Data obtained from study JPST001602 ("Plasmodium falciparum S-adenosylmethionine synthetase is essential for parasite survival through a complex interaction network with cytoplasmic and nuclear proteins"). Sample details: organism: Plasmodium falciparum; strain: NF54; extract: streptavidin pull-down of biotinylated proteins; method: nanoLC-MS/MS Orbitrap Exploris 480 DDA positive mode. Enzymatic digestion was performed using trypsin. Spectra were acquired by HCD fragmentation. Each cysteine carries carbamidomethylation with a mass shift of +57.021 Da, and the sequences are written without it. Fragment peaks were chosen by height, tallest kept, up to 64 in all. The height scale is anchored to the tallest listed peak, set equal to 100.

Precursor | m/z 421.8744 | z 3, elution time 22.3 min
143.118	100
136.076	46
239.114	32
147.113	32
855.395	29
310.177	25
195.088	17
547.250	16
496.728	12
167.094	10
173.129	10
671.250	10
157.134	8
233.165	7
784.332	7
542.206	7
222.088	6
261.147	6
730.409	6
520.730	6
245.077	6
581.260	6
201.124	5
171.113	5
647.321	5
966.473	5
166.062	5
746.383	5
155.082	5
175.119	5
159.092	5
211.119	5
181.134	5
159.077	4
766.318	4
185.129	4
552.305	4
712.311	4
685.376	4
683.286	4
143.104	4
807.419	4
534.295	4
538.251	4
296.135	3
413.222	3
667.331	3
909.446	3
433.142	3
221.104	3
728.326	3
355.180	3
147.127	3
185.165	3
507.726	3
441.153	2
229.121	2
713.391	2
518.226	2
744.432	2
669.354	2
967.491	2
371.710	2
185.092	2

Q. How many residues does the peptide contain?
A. Its length is 11 residues.

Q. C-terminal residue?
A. K = lysine.

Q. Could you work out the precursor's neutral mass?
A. Taking the proton mass 1.00728 off the m/z and then multiplying by 3 gives 1262.601 Da.

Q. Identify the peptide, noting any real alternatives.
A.
1. GITHGMDELYK	secure

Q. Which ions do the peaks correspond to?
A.
m/z 147.113: y1
m/z 310.177: y2
m/z 552.305: y4
m/z 667.331: y5
m/z 855.395: y7
m/z 496.728: y8(2+)
m/z 547.250: y9(2+)
m/z 171.113: b2
m/z 712.311: b7
m/z 534.295: y4-18
m/z 538.251: y9-18(2+)
m/z 143.118: a2
m/z 167.094: int. HG-28
m/z 195.088: int. HG
m/z 211.119: int. TH-28
m/z 221.104: int. TH-18
m/z 239.114: int. TH
m/z 245.077: int. DE
m/z 296.135: int. THG
m/z 433.142: int. GMDE
m/z 441.153: int. HGMD
m/z 136.076: immonium Y

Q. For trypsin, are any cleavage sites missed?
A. None.

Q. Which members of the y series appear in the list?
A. y1, y2, y4, y5, y7, y8 and y9.

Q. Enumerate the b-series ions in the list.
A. b2 and b7.